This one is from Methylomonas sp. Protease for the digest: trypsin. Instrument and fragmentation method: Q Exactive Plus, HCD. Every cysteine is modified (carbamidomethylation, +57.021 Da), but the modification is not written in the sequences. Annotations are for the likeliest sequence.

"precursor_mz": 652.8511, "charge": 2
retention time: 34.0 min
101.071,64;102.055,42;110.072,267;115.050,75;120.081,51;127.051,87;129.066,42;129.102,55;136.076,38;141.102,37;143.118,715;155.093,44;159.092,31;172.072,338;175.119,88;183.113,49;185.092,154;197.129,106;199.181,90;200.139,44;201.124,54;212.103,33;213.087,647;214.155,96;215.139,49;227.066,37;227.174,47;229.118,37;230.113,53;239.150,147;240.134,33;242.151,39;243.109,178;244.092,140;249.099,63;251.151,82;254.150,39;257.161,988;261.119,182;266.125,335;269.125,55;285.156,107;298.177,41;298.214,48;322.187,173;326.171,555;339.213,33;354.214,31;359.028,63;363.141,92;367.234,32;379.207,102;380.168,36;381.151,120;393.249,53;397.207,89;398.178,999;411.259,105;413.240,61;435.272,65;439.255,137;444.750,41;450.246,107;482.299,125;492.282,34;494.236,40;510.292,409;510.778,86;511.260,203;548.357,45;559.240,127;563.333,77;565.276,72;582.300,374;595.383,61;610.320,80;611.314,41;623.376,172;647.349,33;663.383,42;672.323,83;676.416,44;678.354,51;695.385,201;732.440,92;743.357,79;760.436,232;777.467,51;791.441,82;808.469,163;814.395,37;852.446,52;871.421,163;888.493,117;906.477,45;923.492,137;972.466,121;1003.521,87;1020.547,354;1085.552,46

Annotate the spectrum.
261.119 is y2, 398.178 is y3, 511.260 is y4, 582.300 is y5, 695.385 is y6, 808.469 is y7, 923.492 is y8, 1020.547 is y9, 510.778 is y9^2, 115.050 is b2, 172.072 is b3, 285.156 is b4, 610.320 is b7, 243.109 is y2-18, 244.092 is y2-17, 380.168 is y3-18, 381.151 is y3-17, 494.236 is y4-17, 565.276 is y5-17, 678.354 is y6-17, 791.441 is y7-17, 906.477 is y8-17, 1003.521 is y9-17, 257.161 is a4, 298.214 is internal-LIA, 322.187 is internal-AIH, 326.171 is internal-IPD, 379.207 is internal-IHQ, 413.240 is internal-DLIA, 435.272 is internal-IAIH, 439.255 is internal-IPDL, 450.246 is internal-AIHQ, 510.292 is internal-PDLIA, 623.376 is internal-PDLIAI, 101.071 is immonium Q, 110.072 is immonium H

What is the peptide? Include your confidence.
1. GGGIPDLIAIHQN	99%